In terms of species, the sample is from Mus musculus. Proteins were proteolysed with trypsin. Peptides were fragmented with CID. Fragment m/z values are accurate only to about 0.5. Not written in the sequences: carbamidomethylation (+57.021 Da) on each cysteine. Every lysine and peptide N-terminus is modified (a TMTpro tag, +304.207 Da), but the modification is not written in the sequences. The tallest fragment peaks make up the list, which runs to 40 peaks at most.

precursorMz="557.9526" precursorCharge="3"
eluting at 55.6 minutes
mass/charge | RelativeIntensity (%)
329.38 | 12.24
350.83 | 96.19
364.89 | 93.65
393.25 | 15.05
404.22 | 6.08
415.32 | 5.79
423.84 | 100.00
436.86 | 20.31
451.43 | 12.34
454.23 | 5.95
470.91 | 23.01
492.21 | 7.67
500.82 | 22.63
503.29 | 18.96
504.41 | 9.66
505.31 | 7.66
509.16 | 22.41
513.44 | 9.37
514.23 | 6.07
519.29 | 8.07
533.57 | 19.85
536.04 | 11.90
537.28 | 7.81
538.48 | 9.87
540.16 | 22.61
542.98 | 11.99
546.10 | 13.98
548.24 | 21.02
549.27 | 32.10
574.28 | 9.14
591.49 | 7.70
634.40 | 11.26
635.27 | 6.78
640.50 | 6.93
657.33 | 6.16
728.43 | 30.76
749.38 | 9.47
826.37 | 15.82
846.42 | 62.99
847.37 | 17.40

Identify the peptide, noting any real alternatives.
VVAT[Phospho]APDLQSMR
Est. probability: 99%
Also possible: nothing close

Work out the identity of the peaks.
393.25 y3 +SMR | 634.40 y5 +LQ | 846.42 y7 +PD | 423.84 y7++ | 404.22 b1 +V | 574.28 b3 +VA | 826.37 b5 +T[Phospho]A | 640.50 b9++ | 500.82 y9-H3PO4++ | 657.33 b4-H3PO4 | 728.43 b5-H3PO4 | 470.91 b7-H3PO4++ | 591.49 b9-H3PO4++ | 503.29 b2 or y4-H2O | 749.38 y6 or b11++ | 847.37 y7 isotope